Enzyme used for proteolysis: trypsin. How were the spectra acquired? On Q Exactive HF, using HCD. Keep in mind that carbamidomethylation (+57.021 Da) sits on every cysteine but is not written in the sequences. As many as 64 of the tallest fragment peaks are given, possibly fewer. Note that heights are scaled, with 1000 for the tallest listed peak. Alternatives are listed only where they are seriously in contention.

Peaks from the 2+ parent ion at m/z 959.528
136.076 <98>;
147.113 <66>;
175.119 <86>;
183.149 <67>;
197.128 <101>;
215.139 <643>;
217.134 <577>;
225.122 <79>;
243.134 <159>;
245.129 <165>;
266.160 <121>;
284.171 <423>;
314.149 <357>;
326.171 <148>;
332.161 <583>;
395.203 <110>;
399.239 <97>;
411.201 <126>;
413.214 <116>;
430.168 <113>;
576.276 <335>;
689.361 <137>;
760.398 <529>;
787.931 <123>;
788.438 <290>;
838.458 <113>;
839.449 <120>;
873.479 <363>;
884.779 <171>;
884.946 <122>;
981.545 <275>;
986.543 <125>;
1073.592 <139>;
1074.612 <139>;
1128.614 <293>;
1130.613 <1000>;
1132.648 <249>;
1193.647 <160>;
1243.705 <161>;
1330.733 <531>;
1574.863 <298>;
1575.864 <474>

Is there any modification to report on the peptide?
No.

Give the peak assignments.
m/z 1130.613: y_10
m/z 215.139: a_2
m/z 332.161: int PFS
m/z 217.134: int PF-CO
m/z 1330.733: y_12
m/z 760.398: y_6
m/z 1575.864: y_14 iso1
m/z 284.171: y_2
m/z 873.479: y_7
m/z 314.149: int PFS-H2O
m/z 576.276: y_4
m/z 1574.863: y_14
m/z 245.129: int PF
m/z 1243.705: y_11
m/z 243.134: b_2
m/z 326.171: b_3-H2O
m/z 1073.592: y_9
m/z 689.361: y_5
m/z 787.931: y_14(2+)
m/z 266.160: y_2-H2O
m/z 413.214: y_3
m/z 838.458: y_15(2+)
m/z 430.168: int YEH
m/z 395.203: y_3-H2O
m/z 136.076: imm. Y
m/z 225.122: b_2-H2O
m/z 147.113: y_1

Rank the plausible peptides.
EITPFSLGSLIALYEHK
Certainty: 0.90

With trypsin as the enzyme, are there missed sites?
Missed cleavages: none.